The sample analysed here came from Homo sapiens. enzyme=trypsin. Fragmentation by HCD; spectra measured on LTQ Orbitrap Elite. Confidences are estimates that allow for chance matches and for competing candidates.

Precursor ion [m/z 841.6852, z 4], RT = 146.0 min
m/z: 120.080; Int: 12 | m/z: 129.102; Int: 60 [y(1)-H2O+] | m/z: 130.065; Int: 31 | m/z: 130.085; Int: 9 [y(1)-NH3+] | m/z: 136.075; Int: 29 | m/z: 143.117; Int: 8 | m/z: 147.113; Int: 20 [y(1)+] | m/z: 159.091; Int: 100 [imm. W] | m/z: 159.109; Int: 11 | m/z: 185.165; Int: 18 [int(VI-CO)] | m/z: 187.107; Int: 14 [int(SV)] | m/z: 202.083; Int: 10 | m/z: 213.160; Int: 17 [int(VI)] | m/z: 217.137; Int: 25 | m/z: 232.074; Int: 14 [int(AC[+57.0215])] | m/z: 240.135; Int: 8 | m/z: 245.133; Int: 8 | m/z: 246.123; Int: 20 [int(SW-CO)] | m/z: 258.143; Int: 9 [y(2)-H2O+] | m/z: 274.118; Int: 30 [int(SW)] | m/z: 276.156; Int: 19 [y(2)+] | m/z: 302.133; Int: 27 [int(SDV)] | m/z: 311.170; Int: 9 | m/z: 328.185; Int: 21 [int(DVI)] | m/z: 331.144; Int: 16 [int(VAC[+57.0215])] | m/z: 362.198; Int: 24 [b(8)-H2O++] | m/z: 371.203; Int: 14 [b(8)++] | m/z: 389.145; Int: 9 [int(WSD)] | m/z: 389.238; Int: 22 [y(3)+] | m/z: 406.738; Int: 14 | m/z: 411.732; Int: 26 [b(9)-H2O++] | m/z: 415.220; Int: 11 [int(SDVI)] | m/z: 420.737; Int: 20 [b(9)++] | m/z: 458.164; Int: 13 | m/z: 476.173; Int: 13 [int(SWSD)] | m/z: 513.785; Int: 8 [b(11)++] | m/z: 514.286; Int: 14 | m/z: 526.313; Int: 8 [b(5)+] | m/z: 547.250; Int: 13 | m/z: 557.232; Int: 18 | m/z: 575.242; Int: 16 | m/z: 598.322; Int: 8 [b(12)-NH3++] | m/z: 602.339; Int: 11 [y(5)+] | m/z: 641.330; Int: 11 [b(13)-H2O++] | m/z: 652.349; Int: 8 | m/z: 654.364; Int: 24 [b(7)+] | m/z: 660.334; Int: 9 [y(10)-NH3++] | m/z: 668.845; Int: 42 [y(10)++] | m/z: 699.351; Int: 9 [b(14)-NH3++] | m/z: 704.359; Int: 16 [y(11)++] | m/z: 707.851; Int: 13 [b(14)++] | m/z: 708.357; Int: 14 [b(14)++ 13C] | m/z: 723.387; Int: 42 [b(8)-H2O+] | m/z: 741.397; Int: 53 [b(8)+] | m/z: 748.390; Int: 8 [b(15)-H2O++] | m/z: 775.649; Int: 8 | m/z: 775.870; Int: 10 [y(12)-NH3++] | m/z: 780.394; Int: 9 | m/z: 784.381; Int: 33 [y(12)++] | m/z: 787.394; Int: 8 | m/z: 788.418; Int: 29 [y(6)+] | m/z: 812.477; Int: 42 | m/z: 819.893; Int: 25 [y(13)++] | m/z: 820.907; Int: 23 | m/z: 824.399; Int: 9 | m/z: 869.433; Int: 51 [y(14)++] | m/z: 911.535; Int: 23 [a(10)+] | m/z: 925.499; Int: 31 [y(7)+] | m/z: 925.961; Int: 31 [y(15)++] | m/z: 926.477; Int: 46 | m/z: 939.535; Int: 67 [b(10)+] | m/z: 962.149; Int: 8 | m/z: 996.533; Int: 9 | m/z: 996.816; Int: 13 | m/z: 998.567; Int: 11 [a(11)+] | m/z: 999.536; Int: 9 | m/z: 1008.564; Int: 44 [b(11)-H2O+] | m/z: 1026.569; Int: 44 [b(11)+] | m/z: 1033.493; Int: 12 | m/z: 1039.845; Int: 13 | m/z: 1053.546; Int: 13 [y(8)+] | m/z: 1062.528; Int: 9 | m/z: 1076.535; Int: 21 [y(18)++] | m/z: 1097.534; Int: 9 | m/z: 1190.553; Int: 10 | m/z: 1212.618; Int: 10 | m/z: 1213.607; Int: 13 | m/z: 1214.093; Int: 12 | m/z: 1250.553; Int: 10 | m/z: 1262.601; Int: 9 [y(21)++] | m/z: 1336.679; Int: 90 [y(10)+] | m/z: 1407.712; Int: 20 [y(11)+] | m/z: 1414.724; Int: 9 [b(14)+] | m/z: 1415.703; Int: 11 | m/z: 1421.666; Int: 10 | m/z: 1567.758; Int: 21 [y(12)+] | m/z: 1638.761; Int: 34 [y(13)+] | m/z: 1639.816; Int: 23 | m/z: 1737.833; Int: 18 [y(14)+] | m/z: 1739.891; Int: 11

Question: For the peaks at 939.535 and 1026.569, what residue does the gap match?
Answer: The gap is 87.034, which matches serine (S), residue mass 87.032.

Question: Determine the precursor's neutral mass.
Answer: 3362.712 Da, i.e. (m/z − 1.00728) × 4.

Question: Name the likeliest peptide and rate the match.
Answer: ARQGLGASVVSWSDVIVAC[+57.0215]APWQHWNVLEK
P(correct): 0.99

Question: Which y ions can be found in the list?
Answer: y1, y2, y3, y5, y6, y7, y8, y10, y11, y12, y13, y14, y15, y18 and y21.

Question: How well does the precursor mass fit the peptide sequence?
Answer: The mass error is +4.0 ppm, as the calculated m/z is 841.6818.

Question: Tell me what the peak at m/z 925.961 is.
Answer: m/z 925.961 represents y(15)++, namely the last 15 residues (IVACAPWQHWNVLEK), charge 2+.

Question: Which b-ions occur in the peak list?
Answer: b5, b7, b8, b9, b10, b11 and b14.